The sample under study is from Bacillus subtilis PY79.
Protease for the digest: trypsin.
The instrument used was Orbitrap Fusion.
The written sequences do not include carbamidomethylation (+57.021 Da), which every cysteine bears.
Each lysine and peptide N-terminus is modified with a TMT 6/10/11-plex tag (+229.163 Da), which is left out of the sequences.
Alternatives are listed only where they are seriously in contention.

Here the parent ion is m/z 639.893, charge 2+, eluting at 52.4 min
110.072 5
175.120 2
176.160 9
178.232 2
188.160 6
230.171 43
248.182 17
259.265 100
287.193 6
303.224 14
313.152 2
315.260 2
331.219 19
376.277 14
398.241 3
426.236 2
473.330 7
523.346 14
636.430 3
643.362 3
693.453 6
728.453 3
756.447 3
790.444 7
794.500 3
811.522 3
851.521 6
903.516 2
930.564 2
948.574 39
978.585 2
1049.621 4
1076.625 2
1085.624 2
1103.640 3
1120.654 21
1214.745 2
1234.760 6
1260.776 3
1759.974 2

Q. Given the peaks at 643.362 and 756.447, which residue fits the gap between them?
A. Gap of 113.085 observed, consistent with residue mass 113.084 for leucine or isoleucine (L/I).

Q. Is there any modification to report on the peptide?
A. Nope.

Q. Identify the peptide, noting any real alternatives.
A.
1. TPGTGIFK	0.99

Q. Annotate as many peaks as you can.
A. {"230.17": "intact tag", "303.22": "a1", "313.15": "PGTG internal", "331.22": "b1", "376.28": "y1", "426.24": "PGTGI internal", "523.35": "y2", "636.43": "y3", "643.36": "b5", "693.45": "y4", "728.45": "a6", "756.45": "b6", "794.50": "y5", "851.52": "y6", "903.52": "b7", "930.56": "y7-H2O", "948.57": "y7"}

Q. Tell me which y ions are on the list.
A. y1, y2, y3, y4, y5, y6 and y7.

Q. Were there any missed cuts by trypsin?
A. No missed cleavages.